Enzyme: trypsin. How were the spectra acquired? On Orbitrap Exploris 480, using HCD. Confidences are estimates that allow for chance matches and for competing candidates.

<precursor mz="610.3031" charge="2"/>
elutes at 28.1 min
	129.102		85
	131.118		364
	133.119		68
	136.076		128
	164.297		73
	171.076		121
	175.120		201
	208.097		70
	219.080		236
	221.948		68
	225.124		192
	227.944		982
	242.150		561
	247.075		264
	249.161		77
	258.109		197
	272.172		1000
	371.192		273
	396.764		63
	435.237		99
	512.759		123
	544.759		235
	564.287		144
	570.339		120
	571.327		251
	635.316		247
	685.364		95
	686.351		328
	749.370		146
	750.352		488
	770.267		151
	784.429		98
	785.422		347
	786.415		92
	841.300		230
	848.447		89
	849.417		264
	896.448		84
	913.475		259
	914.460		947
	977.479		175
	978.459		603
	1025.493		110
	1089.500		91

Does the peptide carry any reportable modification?
Yes, deamidation on Q7 and oxidation on M8.

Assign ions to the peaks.
175.12	y_1 +R
435.24	y_3 +M[Oxidation]L
564.29	y_4 +Q[Deamidated]
635.32	y_5 +A
750.35	y_6 +D
849.42	y_7 +V
978.46	y_8 +E
242.15	b_2 +IQ
371.19	b_3 +E
686.35	y_6-CH4SO
785.42	y_7-CH4SO
914.46	y_8-CH4SO
1089.50	y_9-NH3
544.76	y_9-H2O 2+
225.12	b_2-NH3

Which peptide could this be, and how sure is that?
IQEVDAQ[Deamidated]M[Oxidation]LR
Reliability: 99%
Close rivals: none close

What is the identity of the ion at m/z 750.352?
The peak at m/z 750.352 is assigned to y_6, which represents the last 6 residues (DAQMLR), charge 1+.

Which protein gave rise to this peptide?
Cytochrome b-c1 complex subunit 1, mitochondrial (Uqcrc1, Q9CZ13, Mus musculus), residues 433 to 442.

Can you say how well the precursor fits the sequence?
Since the calculated m/z is 610.3030, the error works out to +0.2 ppm.

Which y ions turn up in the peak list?
y1, y3, y4, y5, y6, y7 and y8.